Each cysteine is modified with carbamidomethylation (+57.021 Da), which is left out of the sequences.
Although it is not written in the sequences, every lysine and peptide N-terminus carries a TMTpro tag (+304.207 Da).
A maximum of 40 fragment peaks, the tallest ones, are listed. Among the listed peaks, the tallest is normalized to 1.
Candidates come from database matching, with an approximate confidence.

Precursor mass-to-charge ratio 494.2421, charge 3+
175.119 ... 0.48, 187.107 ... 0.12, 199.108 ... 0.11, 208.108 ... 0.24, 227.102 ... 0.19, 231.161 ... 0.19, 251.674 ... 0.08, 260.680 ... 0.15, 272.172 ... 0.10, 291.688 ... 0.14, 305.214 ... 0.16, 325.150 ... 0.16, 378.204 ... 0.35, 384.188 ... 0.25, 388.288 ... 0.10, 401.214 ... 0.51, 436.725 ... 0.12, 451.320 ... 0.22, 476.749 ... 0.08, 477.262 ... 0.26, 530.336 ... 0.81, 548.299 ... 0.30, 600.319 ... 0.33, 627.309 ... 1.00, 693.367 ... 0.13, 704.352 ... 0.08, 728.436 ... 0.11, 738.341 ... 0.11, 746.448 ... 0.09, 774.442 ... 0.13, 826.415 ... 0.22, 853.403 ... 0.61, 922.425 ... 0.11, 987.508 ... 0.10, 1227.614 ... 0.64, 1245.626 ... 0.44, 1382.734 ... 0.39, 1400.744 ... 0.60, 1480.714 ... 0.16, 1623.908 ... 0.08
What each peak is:
175.12,y(1)
199.11,internal PE-CO
227.10,internal PE
231.16,b(1)²⁺
305.21,whole tag
384.19,y(3)-NH3
401.21,y(3)
530.34,b(2)-H3PO4
600.32,a(2)
627.31,y(5)
738.34,y(6)-H2O
853.40,y(7)
922.43,y(8)-H3PO4
1480.71,p
Top candidate: RS[+79.9663]PEPEPER (confidence 0.99)
Mods: phosphorylation on S2; Formula: C53[13C]7H99N16[15N]2O23P; Error: +0.1 ppm; Share of listed intensity explained: 48%; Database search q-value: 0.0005; Source protein: Prolyl 3-hydroxylase 2 (P3h2, Q8CG71); Protein positions: 28-36; Species: Mus musculus; Measured neutral mass: 1479.704 Da

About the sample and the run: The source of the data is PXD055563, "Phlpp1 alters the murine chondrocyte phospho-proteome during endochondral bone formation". The sample derives from Mus musculus. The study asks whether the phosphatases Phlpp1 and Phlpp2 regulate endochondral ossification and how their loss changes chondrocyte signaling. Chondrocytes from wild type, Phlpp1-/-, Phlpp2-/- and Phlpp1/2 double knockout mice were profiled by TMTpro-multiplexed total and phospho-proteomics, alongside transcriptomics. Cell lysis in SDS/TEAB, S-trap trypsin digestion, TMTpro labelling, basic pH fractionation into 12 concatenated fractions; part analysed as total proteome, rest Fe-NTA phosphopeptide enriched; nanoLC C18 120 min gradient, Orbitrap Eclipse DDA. Sample details: material: chondrocytes; extract: phosphopeptide enriched (Fe-NTA); fraction: 12. Digestion of the proteins employed trypsin.